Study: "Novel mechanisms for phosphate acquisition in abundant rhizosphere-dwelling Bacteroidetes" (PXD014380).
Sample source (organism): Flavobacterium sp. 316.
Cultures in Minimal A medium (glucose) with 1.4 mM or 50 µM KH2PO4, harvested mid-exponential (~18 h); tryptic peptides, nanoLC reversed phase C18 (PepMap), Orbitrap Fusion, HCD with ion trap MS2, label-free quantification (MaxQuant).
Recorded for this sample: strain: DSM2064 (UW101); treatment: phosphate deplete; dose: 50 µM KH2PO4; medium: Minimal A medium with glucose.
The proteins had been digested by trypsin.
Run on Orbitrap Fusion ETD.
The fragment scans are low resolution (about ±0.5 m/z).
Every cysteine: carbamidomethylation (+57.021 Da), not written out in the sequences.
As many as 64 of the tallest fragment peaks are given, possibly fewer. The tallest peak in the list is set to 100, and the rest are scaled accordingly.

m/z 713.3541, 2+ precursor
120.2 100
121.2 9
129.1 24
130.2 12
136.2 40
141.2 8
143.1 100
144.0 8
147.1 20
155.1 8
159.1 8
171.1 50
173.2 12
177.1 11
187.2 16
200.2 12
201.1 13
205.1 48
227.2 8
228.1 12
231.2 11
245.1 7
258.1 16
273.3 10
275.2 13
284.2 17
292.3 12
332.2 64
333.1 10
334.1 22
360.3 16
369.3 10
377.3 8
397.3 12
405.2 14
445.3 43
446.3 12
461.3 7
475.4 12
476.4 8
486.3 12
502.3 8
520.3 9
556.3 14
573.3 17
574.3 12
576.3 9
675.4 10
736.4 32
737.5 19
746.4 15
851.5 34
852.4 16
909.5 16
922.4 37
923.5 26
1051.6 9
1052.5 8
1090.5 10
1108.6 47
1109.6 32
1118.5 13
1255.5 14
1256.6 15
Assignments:
| m/z | ion |
|---|---|
| 147.1 | y1 |
| 275.2 | y3 |
| 332.2 | y4 |
| 445.3 | y5 |
| 573.3 | y6 |
| 736.4 | y7 |
| 851.5 | y8 |
| 922.4 | y9 |
| 1051.6 | y10 |
| 1108.6 | y11 |
| 1255.5 | y12 |
| 171.1 | b2 |
| 129.1 | y1-H2O |
| 200.2 | y2-H2O |
| 201.1 | y2-NH3 |
| 258.1 | y3-NH3 |
| 556.3 | y6-NH3 |
| 1090.5 | y11-H2O |
| 486.3 | b5-H2O |
| 143.1 | a2 |
| 120.2 | imm(F) |
| 136.2 | imm(Y) |
| 446.3 | y5 M+1 |
| 737.5 | y7 M+1 |
| 852.4 | y8 M+1 |
| 923.5 | y9 M+1 |
| 1109.6 | y11 M+1 |
Peptide: AVFGEADYQIGGAK
Certainty: low
Also possible: AVFGEADYQLGGAK (low)
These differ only by I and L, which have the same mass.
Precursor neutral mass: 1424.694 Da